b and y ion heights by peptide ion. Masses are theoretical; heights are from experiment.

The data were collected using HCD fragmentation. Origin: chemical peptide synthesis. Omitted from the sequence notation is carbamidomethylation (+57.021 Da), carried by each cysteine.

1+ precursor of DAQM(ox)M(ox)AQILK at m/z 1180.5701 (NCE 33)
#1 187.071=15 "b2"
#2 260.197=15 "y2"
#3 315.130=49 "b3"
#4 373.281=21 "y3"
#5 462.165=100 "b4"
#6 501.340=67 "y4"
#7 572.377=89 "y5"
#8 609.201=46 "b5"
#9 680.238=50 "b6"
#10 719.412=19 "y6"
#11 808.296=42 "b7"
#12 921.380=39 "b8"

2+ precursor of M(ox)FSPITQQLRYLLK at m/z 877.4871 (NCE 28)
#1 147.113=26 "y1"
#2 260.197=37 "y2"
#3 295.111=100 "b2"
#4 382.143=63 "b3"
#5 536.344=15 "y4"
#6 592.280=7 "b5"
#7 609.819=26 "b10++"
#8 686.919=100 "y11++"
#9 691.350=44 "b11++"
#10 692.445=15 "y5"
#11 730.435=63 "y12++"
#12 747.892=22 "b12++"
#13 803.969=4 "y13++"
#14 805.529=11 "y6"
#15 821.386=7 "b7"
#16 933.588=19 "y7"
#17 1061.647=19 "y8"
#18 1162.694=48 "y9"
#19 1275.778=11 "y10"
#20 1372.831=100 "y11"
#21 1381.693=7 "b11"
#22 1459.863=33 "y12"
#23 1494.777=22 "b12"
#24 1607.861=15 "b13"

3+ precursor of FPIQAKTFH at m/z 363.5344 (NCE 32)
#1 156.077=100 "y1"
#2 303.145=29 "y2"
#3 366.195=6 "y6++"
#4 404.193=32 "y3"
#5 422.737=14 "y7++"
#6 471.264=6 "y8++"
#7 532.288=19 "y4"
#8 603.325=39 "y5"
#9 731.383=27 "y6"
#10 844.468=13 "y7"

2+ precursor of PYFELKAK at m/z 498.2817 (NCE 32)
#1 147.113=16 "y1"
#2 218.150=19 "y2"
#3 261.123=51 "b2"
#4 346.245=17 "y3"
#5 368.224=2 "y6++"
#6 408.192=9 "b3"
#7 449.755=5 "y7++"
#8 459.329=22 "y4"
#9 537.234=13 "b4"
#10 588.372=22 "y5"
#11 650.318=6 "b5"
#12 735.440=100 "y6"
#13 778.413=2 "b6"
#14 849.451=3 "b7"
#15 898.503=60 "y7"

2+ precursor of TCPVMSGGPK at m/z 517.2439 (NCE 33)
#1 147.113=4 "y1"
#2 244.166=2 "y2"
#3 262.086=27 "b2"
#4 301.187=3 "y3"
#5 358.208=4 "y4"
#6 386.705=19 "y8++"
#7 445.241=7 "y5"
#8 466.720=4 "y9++"
#9 576.281=16 "y6"
#10 675.349=7 "y7"
#11 772.402=100 "y8"

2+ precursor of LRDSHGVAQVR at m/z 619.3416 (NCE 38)
#1 175.119=100 "y1"
#2 270.192=13 "b2"
#3 333.670=14 "b6++"
#4 383.204=20 "b7++"
#5 383.720=17 "y7++"
#6 385.219=25 "b3"
#7 418.722=39 "b8++"
#8 427.236=30 "y8++"
#9 473.283=15 "y4"
#10 482.752=51 "b9++"
#11 484.749=11 "y9++"
#12 562.800=22 "y10++"
#13 629.373=52 "y6"
#14 766.432=21 "y7"
#15 836.437=22 "b8"
#16 853.464=56 "y8"
#17 964.496=25 "b9"
#18 968.491=46 "y9"
#19 1063.564=15 "b10"

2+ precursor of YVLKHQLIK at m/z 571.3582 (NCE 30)
#1 147.113=55 "y1"
#2 260.197=29 "y2"
#3 263.139=83 "b2"
#4 373.281=8 "y3"
#5 376.223=10 "b3"
#6 383.750=9 "y6++"
#7 385.221=14 "b6++"
#8 440.292=80 "y7++"
#9 441.763=28 "b7++"
#10 489.827=30 "y8++"
#11 498.305=12 "b8++"
#12 501.340=18 "y4"
#13 638.398=70 "y5"
#14 766.493=46 "y6"
#15 769.436=11 "b6"
#16 879.577=100 "y7"
#17 882.520=29 "b7"
#18 995.604=34 "b8"

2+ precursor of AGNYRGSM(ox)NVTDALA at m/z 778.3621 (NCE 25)
#1 203.139=10 "y2"
#2 274.176=2 "y3"
#3 389.203=2 "y4"
#4 484.206=6 "b9++"
#5 490.251=4 "y5"
#6 533.740=18 "b10++"
#7 562.273=3 "b5"
#8 584.264=10 "b11++"
#9 641.778=67 "b12++"
#10 677.296=100 "b13++"
#11 733.838=22 "b14++"
#12 853.362=3 "b8"
#13 967.405=3 "b9"
#14 1066.474=17 "b10"
#15 1167.521=5 "b11"
#16 1282.548=6 "b12"
#17 1353.585=14 "b13"